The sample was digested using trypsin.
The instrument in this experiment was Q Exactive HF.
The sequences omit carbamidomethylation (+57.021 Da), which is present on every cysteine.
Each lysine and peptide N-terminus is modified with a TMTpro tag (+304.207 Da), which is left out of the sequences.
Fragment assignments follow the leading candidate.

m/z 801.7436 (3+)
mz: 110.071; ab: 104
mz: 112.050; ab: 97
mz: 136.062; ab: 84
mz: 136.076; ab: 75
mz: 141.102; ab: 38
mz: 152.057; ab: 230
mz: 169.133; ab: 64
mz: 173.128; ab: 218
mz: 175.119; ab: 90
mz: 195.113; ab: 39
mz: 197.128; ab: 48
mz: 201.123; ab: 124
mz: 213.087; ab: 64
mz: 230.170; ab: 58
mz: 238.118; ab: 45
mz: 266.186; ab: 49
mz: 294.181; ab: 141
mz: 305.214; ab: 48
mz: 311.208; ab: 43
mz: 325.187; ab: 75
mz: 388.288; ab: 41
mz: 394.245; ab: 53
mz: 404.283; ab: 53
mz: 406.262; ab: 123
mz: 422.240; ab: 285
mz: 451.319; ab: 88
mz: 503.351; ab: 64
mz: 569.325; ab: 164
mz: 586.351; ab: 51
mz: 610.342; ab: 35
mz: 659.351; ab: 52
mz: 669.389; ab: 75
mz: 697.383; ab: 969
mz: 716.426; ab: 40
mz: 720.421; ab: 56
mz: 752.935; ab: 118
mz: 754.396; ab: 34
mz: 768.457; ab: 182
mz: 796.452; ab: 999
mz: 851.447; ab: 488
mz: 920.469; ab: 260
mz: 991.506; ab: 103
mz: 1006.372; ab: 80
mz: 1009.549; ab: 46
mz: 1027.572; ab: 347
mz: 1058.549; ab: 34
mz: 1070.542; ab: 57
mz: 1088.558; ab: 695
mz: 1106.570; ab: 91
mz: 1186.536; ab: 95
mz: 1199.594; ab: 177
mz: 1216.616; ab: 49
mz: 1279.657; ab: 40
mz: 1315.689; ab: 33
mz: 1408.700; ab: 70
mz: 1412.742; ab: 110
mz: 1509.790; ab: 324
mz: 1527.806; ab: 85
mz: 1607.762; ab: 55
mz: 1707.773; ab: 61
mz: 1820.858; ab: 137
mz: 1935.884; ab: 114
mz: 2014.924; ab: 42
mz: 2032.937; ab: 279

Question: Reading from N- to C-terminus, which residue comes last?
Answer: Arginine [R].

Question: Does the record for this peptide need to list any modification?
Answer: Yes. On the peptide: phosphorylation on S11.

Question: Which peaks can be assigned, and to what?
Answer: 110.07: Imm-H; 136.08: Imm-Y; 169.13: internal VP-CO; 175.12: y1; 195.11: internal PP; 197.13: internal VP; 294.18: internal VPP; 305.21: whole tag; 325.19: internal QVP; 406.26: b1; 422.24: internal QVPP; 569.33: b2; 610.34: y5; 669.39: a3; 697.38: b3; 754.40: y7; 768.46: a4; 796.45: b4; 851.45: y8; 920.47: y9-H3PO4; 991.51: y10-H3PO4; 1088.56: y11-H3PO4; 1186.54: y11; 1216.62: y12-H3PO4; 1315.69: y13-H3PO4; 1412.74: y14-H3PO4; 1509.79: y15-H3PO4; 1607.76: y15

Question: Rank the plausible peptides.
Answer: TYQVPPVQPAS[+79.9663]PGSHNALR (85%) / TYQVPPVQPAS[+79.9663]PSGHNALR (10%) / TYQVPPVQPASPGS[+79.9663]HNALR (5%)

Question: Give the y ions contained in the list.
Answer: y1, y5, y7, y8, y11 and y15.

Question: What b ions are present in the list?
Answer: b1, b2, b3 and b4.